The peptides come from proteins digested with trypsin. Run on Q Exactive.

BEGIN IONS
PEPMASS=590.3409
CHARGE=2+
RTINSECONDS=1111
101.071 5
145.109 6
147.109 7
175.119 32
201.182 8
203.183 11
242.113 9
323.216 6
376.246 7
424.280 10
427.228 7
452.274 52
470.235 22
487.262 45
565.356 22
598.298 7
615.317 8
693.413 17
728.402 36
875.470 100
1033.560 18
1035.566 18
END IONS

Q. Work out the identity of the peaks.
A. y1 +R = 175.119; y5 = 487.262; y6 +Q = 615.317; y7 +L = 728.402; b1 +[iTRAQ8plex]-F = 452.274; b2 +L = 565.356; b3 +Q = 693.413; y5-NH3 = 470.235; y6-NH3 = 598.298; a1 = 424.280; PGS internal = 242.113; imm Q = 101.071

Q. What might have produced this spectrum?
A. [iTRAQ8plex]-FLQPGSAR
How sure: 0.95

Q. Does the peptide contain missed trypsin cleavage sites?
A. No, none.

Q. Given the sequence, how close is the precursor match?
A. The computed m/z is 590.3430; the error is therefore -3.6 ppm.

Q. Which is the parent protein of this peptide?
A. glutathione transferase (A1E2D1), residues 125 to 132.

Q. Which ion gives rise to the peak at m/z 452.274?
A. What appears at m/z 452.274 is b1, namely the first residue (F), charge 1+.